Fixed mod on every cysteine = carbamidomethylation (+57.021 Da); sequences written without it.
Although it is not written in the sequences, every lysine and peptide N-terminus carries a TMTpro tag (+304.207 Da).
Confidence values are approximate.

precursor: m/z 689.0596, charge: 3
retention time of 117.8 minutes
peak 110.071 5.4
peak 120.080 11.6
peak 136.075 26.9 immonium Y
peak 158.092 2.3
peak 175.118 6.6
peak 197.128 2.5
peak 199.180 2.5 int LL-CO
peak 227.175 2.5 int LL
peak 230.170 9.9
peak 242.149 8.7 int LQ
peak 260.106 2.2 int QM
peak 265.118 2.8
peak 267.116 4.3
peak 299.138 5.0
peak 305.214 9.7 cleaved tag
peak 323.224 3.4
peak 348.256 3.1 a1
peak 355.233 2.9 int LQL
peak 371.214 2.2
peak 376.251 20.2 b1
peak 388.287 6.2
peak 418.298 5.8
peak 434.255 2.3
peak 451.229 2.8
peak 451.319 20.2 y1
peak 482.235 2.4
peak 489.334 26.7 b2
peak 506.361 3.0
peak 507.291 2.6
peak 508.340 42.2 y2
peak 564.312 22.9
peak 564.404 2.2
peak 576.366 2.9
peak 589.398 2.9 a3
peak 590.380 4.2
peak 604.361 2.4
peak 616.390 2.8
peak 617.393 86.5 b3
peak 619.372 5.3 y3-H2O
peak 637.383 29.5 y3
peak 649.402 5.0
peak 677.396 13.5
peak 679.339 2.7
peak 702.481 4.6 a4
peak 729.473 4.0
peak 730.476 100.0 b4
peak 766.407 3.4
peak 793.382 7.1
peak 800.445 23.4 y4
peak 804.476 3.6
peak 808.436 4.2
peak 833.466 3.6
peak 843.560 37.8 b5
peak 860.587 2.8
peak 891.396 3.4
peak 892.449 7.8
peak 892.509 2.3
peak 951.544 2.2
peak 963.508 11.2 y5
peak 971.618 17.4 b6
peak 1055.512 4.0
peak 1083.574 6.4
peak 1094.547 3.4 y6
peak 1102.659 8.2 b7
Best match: ALQLLQMYYEGK (prob. 99%)
Modifications: only the fixed ones
Chemical formula: C83[13C]14H155N17[15N]4O25S
Calculated mass: 2064.1575 Da
Precursor mass error: -0.2 ppm
Matched intensity: 72%
Bonds covered: 11 of 11
From protein: RNA cytidine acetyltransferase (Nat10, Q8K224)
Residues: 644-655
Organism: Mus musculus
Neutral mass: 2064.157 Da

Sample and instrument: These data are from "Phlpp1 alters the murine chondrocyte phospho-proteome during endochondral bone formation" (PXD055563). The sample was prepared from Mus musculus. Recorded for this sample: material: chondrocytes; extract: total protein (unenriched); fraction: 12. Digestion: trypsin. Instrument: Orbitrap Fusion Lumos.